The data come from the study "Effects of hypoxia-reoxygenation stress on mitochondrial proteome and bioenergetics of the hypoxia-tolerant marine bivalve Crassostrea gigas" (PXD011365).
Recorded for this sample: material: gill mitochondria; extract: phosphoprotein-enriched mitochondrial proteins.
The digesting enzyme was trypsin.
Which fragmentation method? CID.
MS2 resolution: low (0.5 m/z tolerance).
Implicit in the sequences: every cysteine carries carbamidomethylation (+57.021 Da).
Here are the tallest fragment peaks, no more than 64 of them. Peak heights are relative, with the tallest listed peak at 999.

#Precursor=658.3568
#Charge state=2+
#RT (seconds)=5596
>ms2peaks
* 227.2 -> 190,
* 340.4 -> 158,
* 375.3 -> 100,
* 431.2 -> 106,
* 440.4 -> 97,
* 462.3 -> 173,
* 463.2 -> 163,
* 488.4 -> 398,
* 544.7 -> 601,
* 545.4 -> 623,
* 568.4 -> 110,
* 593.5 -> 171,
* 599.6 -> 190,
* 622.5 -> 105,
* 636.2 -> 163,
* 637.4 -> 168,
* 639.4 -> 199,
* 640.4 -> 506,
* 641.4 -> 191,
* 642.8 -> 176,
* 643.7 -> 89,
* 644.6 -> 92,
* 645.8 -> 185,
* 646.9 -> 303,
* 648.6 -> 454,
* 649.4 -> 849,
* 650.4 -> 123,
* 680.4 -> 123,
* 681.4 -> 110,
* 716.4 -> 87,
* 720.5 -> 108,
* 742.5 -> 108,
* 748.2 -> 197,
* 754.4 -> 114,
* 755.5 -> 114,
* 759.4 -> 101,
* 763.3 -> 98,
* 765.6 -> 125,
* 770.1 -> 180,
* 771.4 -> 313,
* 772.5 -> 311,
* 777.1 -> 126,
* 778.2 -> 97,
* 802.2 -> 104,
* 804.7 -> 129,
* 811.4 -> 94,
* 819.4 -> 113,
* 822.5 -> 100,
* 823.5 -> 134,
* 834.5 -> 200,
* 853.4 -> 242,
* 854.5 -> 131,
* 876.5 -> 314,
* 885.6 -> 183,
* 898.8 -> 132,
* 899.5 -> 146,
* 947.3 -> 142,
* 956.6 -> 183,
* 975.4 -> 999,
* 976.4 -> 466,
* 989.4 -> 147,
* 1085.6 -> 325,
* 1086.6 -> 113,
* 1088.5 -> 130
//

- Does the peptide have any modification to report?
  No modification to report.

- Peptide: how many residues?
  12 amino acid residues.

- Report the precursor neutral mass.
  That works out to 1314.699 Da: (m/z − 1.00728) × 2.

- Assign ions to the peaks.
  y3 (375.3), y4 (488.4), y5 (545.4), y7 (772.5), y8 (885.6), y9 (956.6), y10 (1085.6), b4 (431.2), b7 (771.4), b7-NH3 (754.4), b8-NH3 (811.4), b6-H2O or y6-H2O (640.4), precursor-H2O++ (649.4), y10 M+1 (1086.6)

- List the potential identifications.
  TEEALNIGLIDK (firm)

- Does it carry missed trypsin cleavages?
  There are none.

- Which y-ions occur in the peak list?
  y3, y4, y5, y7, y8, y9 and y10.

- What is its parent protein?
  Enoyl-CoA delta isomerase 1, mitochondrial (CGI_10028776, K1Q3R9), residues 283 to 294 (not unique: other genes encoding it, 1).